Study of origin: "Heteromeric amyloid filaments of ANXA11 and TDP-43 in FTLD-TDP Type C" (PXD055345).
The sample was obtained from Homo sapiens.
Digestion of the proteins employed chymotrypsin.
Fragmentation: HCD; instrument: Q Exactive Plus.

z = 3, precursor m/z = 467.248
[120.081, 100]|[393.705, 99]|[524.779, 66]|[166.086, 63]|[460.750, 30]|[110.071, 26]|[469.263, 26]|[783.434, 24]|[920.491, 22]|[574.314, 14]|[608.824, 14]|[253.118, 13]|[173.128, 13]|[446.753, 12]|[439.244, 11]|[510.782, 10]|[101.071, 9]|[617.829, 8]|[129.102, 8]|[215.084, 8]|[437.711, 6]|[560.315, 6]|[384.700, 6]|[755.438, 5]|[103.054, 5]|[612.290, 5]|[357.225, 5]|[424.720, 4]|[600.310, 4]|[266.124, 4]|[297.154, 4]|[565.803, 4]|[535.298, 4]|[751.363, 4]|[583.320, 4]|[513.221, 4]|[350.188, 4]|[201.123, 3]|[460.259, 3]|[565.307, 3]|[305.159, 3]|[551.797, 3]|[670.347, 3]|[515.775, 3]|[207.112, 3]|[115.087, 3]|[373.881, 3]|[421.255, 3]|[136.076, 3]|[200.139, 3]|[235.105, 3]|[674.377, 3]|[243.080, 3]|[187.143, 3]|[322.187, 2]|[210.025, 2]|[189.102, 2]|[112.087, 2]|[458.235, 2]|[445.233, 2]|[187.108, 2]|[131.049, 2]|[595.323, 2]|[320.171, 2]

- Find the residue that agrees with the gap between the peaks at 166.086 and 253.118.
  The peaks are 87.032 apart, matching serine (S) with residue mass 87.032.

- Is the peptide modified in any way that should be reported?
  The answer is no.

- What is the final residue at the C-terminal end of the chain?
  F = phenylalanine.

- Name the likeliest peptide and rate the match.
  SLRPESLHQVSF [very strong, 99%]

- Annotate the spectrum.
  - 101.07: immonium Q
- 110.07: immonium H
- 112.09: immonium R-NH3
- 120.08: immonium F
- 166.09: y1
- 173.13: a2
- 187.11: int(VS)
- 201.12: b2
- 235.11: y2-H2O
- 253.12: y2
- 266.12: int(HQ)
- 357.23: b3
- 460.75: b8(2+)
- 515.78: b9-H2O(2+)
- 524.78: b9(2+)
- 565.31: b5-H2O
- 565.80: b10-NH3(2+)
- 574.31: b10(2+)
- 583.32: b5
- 600.31: y10(2+)
- 608.82: b11-H2O(2+)
- 617.83: b11(2+)
- 670.35: b6
- 755.44: a7
- 783.43: b7
- 920.49: b8

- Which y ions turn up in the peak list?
  y1, y2 and y10.